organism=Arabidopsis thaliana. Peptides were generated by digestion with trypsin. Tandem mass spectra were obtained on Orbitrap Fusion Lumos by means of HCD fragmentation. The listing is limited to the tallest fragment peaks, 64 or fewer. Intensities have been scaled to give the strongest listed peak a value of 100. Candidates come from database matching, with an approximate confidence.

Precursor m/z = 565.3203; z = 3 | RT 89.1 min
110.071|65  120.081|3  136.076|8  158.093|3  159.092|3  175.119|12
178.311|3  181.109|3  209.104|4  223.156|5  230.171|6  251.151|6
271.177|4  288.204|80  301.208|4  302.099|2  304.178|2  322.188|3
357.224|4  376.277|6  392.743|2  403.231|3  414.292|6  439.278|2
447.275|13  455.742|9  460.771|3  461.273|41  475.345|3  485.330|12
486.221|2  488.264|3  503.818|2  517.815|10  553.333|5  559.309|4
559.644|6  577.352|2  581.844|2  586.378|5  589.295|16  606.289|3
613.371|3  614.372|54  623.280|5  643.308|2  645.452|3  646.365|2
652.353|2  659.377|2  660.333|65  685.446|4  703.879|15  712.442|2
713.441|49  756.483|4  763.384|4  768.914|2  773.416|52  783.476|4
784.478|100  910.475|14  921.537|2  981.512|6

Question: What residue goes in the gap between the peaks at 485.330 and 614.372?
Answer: The match is glutamate (E): gap 129.042, residue mass 129.043.

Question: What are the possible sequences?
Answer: (+229.16)-ALAEVAHLAGEDLR (secure, 99%)

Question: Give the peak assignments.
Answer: 110.071 Imm-H | 158.093 y1-NH3 | 175.119 y1 | 181.109 internal AH-CO | 209.104 internal AH | 223.156 internal HL-CO | 230.171 intact tag | 251.151 internal HL | 271.177 y2-NH3 | 288.204 y2 | 301.208 b1 | 302.099 internal GED | 322.188 internal AHL | 403.231 y3 | 414.292 b2 | 455.742 y8++ | 461.273 b7++ | 485.330 b3 | 517.815 b8++ | 553.333 b9++ | 559.644 precursor-NH3+++ | 581.844 b10++ | 586.378 a4 | 589.295 y5 | 614.372 b4 | 643.308 y6-NH3 | 646.365 b11++ | 660.333 y6 | 685.446 a5 | 703.879 b12++ | 713.441 b5 | 756.483 a6 | 773.416 y7 | 784.478 b6 | 910.475 y8 | 921.537 b7 | 981.512 y9

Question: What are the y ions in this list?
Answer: y1, y2, y3, y5, y6, y7, y8 and y9.

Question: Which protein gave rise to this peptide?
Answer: Disease resistance protein RLM3 (RLM3, Q9FT77), residues 138 to 151; number of other genes with the same peptide: 5.

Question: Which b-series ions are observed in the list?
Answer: b1, b2, b3, b4, b5, b6, b7, b8, b9, b10, b11 and b12.

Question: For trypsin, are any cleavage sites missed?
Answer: None present.